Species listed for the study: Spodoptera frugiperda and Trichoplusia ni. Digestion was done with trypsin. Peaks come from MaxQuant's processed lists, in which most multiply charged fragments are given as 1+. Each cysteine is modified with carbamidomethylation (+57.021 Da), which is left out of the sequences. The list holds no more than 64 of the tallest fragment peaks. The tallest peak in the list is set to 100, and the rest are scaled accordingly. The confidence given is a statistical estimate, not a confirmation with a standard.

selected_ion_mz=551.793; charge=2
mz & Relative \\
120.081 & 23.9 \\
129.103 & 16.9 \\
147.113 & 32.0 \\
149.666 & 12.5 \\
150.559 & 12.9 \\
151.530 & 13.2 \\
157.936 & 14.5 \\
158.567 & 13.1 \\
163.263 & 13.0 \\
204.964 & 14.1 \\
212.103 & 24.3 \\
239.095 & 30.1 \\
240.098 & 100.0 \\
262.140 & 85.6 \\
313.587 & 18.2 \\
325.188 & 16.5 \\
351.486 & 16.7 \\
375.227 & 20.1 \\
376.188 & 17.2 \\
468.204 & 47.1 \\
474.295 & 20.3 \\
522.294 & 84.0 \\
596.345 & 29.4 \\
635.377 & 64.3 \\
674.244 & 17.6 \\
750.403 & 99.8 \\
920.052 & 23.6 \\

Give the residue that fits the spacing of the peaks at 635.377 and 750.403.
Taking the difference yields 115.026, in agreement with aspartate (D), residue mass 115.027.

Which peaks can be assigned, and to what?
[(147.113, "y1 +K"), (262.140, "y2 +D"), (375.227, "y3 +I"), (522.294, "y4 +F"), (635.377, "y5 +L"), (750.403, "y6 +D"), (240.098, "b2 +(pyro)-QQ"), (468.204, "b4 +LD"), (129.103, "y1-H2O"), (212.103, "a2"), (325.188, "a3"), (376.188, "internal DLF"), (120.081, "imm(F)")]

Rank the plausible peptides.
(pyro)-QQLDLFIDK [very strong]

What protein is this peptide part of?
Protein-lysine N-trimethyltransferase SMYD5 (LOC118276354, A0A2H1VJK9, Spodoptera frugiperda), residues 258 to 266; number of other genes with the same peptide: 1.